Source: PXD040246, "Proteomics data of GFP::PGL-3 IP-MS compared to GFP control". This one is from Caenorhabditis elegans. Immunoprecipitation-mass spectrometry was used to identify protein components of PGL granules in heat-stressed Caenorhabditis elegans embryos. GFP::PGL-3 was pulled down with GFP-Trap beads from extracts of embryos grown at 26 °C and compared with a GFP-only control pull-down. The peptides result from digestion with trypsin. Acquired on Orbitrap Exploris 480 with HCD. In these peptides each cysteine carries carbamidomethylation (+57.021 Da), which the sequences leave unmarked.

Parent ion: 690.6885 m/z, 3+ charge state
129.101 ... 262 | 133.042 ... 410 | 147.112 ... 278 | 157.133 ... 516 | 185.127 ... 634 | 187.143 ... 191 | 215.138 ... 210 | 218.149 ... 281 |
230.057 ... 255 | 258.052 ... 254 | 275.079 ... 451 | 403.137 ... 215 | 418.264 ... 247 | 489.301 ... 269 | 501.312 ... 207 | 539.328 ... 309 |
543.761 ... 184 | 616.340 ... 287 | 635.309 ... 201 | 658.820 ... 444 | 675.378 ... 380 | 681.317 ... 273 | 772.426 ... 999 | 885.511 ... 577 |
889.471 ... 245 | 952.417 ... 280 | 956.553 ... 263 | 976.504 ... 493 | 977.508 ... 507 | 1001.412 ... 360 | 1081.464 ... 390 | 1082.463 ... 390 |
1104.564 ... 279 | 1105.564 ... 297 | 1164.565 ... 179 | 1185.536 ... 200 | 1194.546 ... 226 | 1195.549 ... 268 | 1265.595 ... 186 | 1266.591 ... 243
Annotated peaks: y4 (501.312); y5 +D (616.340); y7 +GV (772.426); y8 +I (885.511); y9 +A (956.553); b9 (1001.412); b11 +IA (1185.536)
Rank 1: GEGEQKEENIAIGVDLVNR
Est. probability: 90%
Modified residues: none | Mass error: +2.3 ppm | Intensity explained: 22% | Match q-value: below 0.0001 | Protein match: Caveolin-1 (cav-1, Q94051) | Position in protein: 87-105 | Neutral mass: 2069.044 Da